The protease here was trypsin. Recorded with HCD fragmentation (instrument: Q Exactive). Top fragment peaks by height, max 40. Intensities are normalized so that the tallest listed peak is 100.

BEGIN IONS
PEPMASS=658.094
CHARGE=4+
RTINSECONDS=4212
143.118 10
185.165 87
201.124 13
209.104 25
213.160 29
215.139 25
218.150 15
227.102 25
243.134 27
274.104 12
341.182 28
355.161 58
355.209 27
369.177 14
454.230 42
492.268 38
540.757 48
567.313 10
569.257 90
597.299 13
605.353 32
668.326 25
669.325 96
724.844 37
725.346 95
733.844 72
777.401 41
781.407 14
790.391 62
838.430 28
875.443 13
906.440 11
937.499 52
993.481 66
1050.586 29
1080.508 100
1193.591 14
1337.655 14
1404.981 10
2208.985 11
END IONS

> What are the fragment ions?
a2 (185.165); y2-NH3 (201.124); int HA (209.104); b2 (213.160); int LE-CO (215.139); y2 (218.150); int PE (227.102); int LE (243.134); int EGS (274.104); int PEQ (355.161); y3 (355.209); int PEQV (454.230); y4 (492.268); y10++ (540.757); b5 (567.313); int PEQVD (569.257); y11++ (597.299); y5 (605.353); int PEQVDV (668.326); y13++ (669.325); y14-H2O++ (724.844); y14++ (733.844); y7 (777.401); b7 (781.407); y15++ (790.391); y17++ (875.443); y8 (906.440); b9 (937.499); y9 (993.481); b10 (1050.586); y10 (1080.508); y11 (1193.591); y13 (1337.655)

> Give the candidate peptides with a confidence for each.
VLPEQVDVGILEGSISSEGDLHHAK (prob. 0.99)

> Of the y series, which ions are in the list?
y2, y3, y4, y5, y7, y8, y9, y10, y11, y13, y14, y15 and y17.